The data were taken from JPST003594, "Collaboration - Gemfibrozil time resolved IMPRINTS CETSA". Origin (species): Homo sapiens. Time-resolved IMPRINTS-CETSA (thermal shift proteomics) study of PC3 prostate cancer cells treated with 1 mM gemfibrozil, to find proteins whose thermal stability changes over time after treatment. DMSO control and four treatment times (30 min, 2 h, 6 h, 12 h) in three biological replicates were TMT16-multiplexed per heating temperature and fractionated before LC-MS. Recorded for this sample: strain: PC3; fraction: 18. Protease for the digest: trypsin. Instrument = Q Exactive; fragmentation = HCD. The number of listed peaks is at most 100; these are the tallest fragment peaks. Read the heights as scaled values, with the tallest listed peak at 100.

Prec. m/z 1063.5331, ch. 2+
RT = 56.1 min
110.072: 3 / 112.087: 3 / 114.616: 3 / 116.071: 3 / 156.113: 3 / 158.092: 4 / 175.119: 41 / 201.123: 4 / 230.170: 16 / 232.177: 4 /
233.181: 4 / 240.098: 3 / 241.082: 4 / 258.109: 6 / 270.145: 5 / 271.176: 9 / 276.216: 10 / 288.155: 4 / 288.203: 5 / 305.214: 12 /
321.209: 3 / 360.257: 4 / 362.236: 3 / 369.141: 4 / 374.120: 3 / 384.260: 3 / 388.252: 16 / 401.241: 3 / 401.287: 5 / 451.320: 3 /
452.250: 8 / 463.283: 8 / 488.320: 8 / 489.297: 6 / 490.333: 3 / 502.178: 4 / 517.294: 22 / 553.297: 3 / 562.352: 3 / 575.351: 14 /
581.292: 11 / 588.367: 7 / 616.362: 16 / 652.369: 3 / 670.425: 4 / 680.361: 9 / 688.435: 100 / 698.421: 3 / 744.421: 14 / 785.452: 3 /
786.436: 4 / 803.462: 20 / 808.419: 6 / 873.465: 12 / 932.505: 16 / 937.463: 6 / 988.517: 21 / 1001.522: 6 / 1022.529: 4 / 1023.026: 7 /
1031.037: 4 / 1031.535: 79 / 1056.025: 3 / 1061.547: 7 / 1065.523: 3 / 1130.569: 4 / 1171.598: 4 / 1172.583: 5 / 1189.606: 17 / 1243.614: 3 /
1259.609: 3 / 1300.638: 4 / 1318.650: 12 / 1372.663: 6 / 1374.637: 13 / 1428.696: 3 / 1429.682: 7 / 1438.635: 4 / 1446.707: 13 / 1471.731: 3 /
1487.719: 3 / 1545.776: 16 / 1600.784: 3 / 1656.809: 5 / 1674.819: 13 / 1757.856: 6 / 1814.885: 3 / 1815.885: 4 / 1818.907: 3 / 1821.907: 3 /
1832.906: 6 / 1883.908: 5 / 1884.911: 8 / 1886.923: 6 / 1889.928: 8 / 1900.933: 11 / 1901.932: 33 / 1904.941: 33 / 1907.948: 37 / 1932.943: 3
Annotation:
immonium R-NH3	112.09
y1-NH3	158.09
y1	175.12
internal IS	201.12
internal QE-H2O	240.10
internal QE	258.11
internal ISS-H2O	270.15
y2-NH3	271.18
internal ISS	288.16
y2	288.20
tag ion	305.21
internal EED	374.12
y3-NH3	384.26
internal ISSL	401.24
y3	401.29
b1	452.25
y4	488.32
internal QEED	502.18
b2-CH4SO	517.29
a2	553.30
y5	575.35
b2	581.29
b3-CH4SO	616.36
a3	652.37
y6-H2O	670.43
b3	680.36
y6	688.44
b4-CH4SO	744.42
y7-H2O	785.45
y7-NH3	786.44
y7	803.46
b4	808.42
b5-CH4SO	873.47
y8	932.51
b5	937.46
b6-CH4SO	1001.52
prec-CH4SO++	1031.54
y9	1061.55
b6	1065.52
b7-CH4SO	1130.57
y10-H2O	1171.60
y10-NH3	1172.58
y10	1189.61
b8-CH4SO	1259.61
y11-H2O	1300.64
y11	1318.65
b9-CH4SO	1374.64
y12-H2O	1428.70
y12-NH3	1429.68
b9	1438.64
y12	1446.71
b10-CH4SO	1487.72
y13	1545.78
y14-H2O	1656.81
y14	1674.82
ID: [TMTpro]-M[Oxidation]EVQEQEEDISSLIR 0.99
Molecular formula: C82[13C]7H149N21[15N]2O34S; Theoretical neutral mass: 2125.0534 Da; Matched intensity: 65%; From protein: DNA-dependent protein kinase catalytic subunit (PRKDC, P78527); Residues: 3218-3232; Precursor neutral mass: 2125.052 Da; Order not fixed by the main ion series: none